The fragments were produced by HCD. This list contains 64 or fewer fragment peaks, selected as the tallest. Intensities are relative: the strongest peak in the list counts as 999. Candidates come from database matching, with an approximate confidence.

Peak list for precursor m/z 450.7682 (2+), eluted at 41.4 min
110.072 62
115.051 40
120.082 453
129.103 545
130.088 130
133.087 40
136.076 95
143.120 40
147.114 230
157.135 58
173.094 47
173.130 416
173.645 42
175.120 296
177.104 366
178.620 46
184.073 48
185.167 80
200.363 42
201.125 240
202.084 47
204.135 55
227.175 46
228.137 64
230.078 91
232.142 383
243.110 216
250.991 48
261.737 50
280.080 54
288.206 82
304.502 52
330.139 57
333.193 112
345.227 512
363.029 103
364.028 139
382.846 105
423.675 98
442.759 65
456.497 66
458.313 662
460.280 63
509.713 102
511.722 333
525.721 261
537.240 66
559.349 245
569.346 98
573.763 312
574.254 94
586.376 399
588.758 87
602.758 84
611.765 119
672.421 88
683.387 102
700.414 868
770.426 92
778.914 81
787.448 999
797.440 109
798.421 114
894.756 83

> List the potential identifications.
LSNQLLGR
Certainty: 0.99

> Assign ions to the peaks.
a2 at 173.13, y1 at 175.12, int SN-H2O at 184.07, b2 at 201.13, int SN at 202.08, int LL at 227.18, y2 at 232.14, int NQ at 243.11, y3 at 345.23, y4 at 458.31, y5-NH3 at 569.35, y5 at 586.38, y6-NH3 at 683.39, y6 at 700.41, y7-NH3 at 770.43, y7 at 787.45